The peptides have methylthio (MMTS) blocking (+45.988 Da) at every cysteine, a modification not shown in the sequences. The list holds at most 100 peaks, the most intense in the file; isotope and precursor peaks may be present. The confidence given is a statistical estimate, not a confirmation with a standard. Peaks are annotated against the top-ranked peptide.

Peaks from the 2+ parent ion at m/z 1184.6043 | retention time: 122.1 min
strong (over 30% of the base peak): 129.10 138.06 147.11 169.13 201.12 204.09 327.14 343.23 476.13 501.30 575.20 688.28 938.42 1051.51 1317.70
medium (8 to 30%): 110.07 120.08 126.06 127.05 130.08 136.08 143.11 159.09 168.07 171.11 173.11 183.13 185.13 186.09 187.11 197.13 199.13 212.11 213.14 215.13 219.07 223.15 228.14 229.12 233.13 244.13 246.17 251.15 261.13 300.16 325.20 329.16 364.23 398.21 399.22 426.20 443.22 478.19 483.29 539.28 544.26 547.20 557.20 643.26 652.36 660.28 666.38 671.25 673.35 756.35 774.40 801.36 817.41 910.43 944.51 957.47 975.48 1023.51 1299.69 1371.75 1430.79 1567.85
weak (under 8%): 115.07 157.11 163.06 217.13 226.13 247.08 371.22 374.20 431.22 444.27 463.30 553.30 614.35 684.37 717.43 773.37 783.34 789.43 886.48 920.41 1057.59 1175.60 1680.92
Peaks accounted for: y1 (147.11), y3 (343.23), y5 (501.30), y7 (673.35), y8 (774.40), y10 (944.51), y11 (1057.59), y13 (1317.70), y14 (1430.79), y15 (1567.85), y16 (1680.92), b4 (476.13), b5 (575.20), b6 (688.28), b7 (801.36), b8 (938.42), b9 (1051.51), y1-H2O (129.10), y5-H2O (483.29), y13-H2O (1299.69), b6-NH3 (671.25), b7-H2O (783.34), b8-H2O (920.41), a5 (547.20), a6 (660.28), a7 (773.37), a8 (910.43), a9 (1023.51), prec-H2O++ (1175.60), LG internal (171.11), PV internal (197.13), PY-CO internal (233.13), PY internal (261.13), LLH internal (364.23), IPY internal (374.20), PNDV internal (426.20), VLLH internal (463.30), PNDVL internal (539.28), PNDVLL internal (652.36), immonium H (110.07), immonium Y (136.08)
ID: CPNDVLLHIPYLGLTGDGTPVK
Estimated confidence: 99%
Formula: C106H170N26O31S2; Precursor error: -1.1 ppm; Share of listed intensity explained: 55%; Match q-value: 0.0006; Measured neutral mass: 2367.194 Da; Order not shown by the fragments: C1-D4, P10-Y11, G13-L14, G16-D17, G18-T19, P20-V21

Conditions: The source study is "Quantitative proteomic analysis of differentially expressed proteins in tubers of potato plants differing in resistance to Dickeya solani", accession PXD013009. Material from Solanum tuberosum was analysed. Recorded for this sample: material: tuber tissue. Protein cleavage by trypsin. The instrument in this experiment was Q Exactive.